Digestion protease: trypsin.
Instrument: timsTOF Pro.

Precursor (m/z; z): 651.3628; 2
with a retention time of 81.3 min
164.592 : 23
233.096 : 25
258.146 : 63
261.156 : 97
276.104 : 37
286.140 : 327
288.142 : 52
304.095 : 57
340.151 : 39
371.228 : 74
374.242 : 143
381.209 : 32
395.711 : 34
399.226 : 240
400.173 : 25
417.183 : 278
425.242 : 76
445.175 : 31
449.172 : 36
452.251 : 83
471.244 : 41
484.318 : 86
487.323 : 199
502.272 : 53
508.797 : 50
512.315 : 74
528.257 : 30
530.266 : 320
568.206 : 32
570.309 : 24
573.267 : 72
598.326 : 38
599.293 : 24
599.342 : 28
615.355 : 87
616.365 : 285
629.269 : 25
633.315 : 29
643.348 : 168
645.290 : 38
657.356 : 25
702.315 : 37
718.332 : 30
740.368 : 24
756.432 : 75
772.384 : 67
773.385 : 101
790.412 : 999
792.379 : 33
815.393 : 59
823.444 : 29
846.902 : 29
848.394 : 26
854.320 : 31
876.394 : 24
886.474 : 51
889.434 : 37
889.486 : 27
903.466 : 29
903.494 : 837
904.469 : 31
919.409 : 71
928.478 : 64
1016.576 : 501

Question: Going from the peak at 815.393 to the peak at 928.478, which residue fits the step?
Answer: With a residue mass of 113.084, leucine or isoleucine (L/I) matches the gap of 113.085.

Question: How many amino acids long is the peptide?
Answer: 11 amino acid residues.

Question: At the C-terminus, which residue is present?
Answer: That is lysine (K).

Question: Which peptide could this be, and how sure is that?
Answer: DGIILC[+71.0371]ELINK
P(correct): 0.99

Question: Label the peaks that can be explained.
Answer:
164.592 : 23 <unassigned>
233.096 : 25 <unassigned>
258.146 : 63 <a3>
261.156 : 97 <y2>
276.104 : 37 <C[+71.0371]E-28 internal>
286.140 : 327 <b3>
288.142 : 52 <unassigned>
304.095 : 57 <C[+71.0371]E internal>
340.151 : 39 <unassigned>
371.228 : 74 <a4>
374.242 : 143 <y3>
381.209 : 32 <b4-18>
395.711 : 34 <y6^2>
399.226 : 240 <b4>
400.173 : 25 <unassigned>
417.183 : 278 <LC[+71.0371]E internal>
425.242 : 76 <unassigned>
445.175 : 31 <unassigned>
449.172 : 36 <unassigned>
452.251 : 83 <y7^2>
471.244 : 41 <unassigned>
484.318 : 86 <unassigned>
487.323 : 199 <y4>
502.272 : 53 <unassigned>
508.797 : 50 <y8^2>
512.315 : 74 <b5>
528.257 : 30 <unassigned>
530.266 : 320 <ILC[+71.0371]E internal>
568.206 : 32 <unassigned>
570.309 : 24 <unassigned>
573.267 : 72 <unassigned>
598.326 : 38 <unassigned>
599.293 : 24 <unassigned>
599.342 : 28 <y5-17>
615.355 : 87 <unassigned>
616.365 : 285 <y5>
629.269 : 25 <unassigned>
633.315 : 29 <unassigned>
643.348 : 168 <unassigned>
645.290 : 38 <unassigned>
657.356 : 25 <unassigned>
702.315 : 37 <unassigned>
718.332 : 30 <unassigned>
740.368 : 24 <unassigned>
756.432 : 75 <unassigned>
772.384 : 67 <unassigned>
773.385 : 101 <y6-17>
790.412 : 999 <y6>
792.379 : 33 <unassigned>
815.393 : 59 <b7>
823.444 : 29 <unassigned>
846.902 : 29 <unassigned>
848.394 : 26 <unassigned>
854.320 : 31 <unassigned>
876.394 : 24 <unassigned>
886.474 : 51 <y7-17>
889.434 : 37 <unassigned>
889.486 : 27 <unassigned>
903.466 : 29 <unassigned>
903.494 : 837 <y7>
904.469 : 31 <unassigned>
919.409 : 71 <unassigned>
928.478 : 64 <b8>
1016.576 : 501 <y8>

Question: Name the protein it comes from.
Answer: Calponin-3 (CNN3, Q15417), residues 54 to 64.

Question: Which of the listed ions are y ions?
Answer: y2, y3, y4, y5, y6, y7 and y8.

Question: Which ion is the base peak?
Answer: Assignment for m/z 790.412: y6, i.e. the last 6 residues (CELINK), charge 1+.